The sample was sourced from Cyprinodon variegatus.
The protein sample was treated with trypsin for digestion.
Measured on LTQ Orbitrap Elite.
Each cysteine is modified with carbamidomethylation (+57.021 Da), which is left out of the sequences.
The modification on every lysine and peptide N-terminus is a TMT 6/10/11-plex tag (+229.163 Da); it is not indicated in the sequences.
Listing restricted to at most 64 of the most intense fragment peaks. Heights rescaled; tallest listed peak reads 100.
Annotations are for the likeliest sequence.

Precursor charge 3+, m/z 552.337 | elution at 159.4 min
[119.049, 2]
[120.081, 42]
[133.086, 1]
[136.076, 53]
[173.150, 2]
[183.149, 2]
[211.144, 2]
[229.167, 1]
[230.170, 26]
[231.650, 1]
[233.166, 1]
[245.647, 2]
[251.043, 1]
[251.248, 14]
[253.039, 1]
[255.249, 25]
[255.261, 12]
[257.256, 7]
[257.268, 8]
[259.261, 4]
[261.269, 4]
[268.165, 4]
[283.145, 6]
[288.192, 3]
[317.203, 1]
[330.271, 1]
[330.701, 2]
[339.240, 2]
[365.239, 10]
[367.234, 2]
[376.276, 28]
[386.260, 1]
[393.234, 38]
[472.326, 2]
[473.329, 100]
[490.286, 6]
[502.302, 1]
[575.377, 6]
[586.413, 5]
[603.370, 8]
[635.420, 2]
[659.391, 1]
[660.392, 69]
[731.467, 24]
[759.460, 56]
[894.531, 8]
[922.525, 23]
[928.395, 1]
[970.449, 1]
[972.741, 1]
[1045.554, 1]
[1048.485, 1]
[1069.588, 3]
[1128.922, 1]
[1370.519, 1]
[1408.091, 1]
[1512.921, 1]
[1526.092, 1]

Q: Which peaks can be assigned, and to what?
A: y1+ at 376.276, y2+ at 473.329, y3+ at 586.413, b1+ at 393.234, b2+ at 490.286, b3+ at 603.370, b4+ at 660.392, b5+ at 759.460, b6+ at 922.525, b7+ at 1069.588, a1+ at 365.239, a3+ at 575.377, a5+ at 731.467, a6+ at 894.531, internal-PI-CO at 183.149, internal-PI at 211.144, internal-PIG at 268.165, internal-PIGV at 367.234, immonium F at 120.081, immonium Y at 136.076, cleaved tag at 230.170

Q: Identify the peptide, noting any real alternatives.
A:
1) YPIGVYFLPK [secure, 99%]

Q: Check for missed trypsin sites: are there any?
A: Zero missed sites.